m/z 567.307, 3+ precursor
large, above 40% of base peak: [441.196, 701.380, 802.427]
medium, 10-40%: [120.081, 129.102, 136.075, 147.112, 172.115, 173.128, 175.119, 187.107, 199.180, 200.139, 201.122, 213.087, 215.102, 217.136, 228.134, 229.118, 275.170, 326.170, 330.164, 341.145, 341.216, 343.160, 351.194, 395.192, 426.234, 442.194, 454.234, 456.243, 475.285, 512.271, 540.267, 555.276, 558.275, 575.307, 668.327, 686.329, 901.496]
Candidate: ETLDVQIVTPENITK [almost certain]
Theoretical neutral mass: 1698.9040 Da | Measured neutral mass: 1698.899 Da
Matched peaks: 129.10 is y1-H2O; 147.11 is y1; 173.13 is internal VT-CO; 187.11 is internal DV-CO; 200.14 is internal VQ-CO; 201.12 is internal VT; 213.09 is b2-H2O; 215.10 is internal DV; 228.13 is internal VQ; 229.12 is internal LD; 326.17 is b3-H2O; 330.16 is internal TLD; 341.15 is internal PEN; 341.22 is internal VQI; 343.16 is internal DVQ; 351.19 is y6^2; 441.20 is b4-H2O; 442.19 is internal TPEN; 456.24 is internal LDVQ; 475.29 is y4; 540.27 is b5-H2O; 555.28 is internal PENIT; 558.28 is b5; 668.33 is b6-H2O; 686.33 is b6; 701.38 is y6; 802.43 is y7; 901.50 is y8

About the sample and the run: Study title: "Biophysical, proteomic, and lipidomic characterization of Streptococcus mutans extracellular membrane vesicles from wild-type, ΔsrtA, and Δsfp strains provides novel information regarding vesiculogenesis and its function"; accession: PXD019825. Sample: Streptococcus mutans serotype C. Proteins were digested with trypsin. Acquired on Q Exactive HF.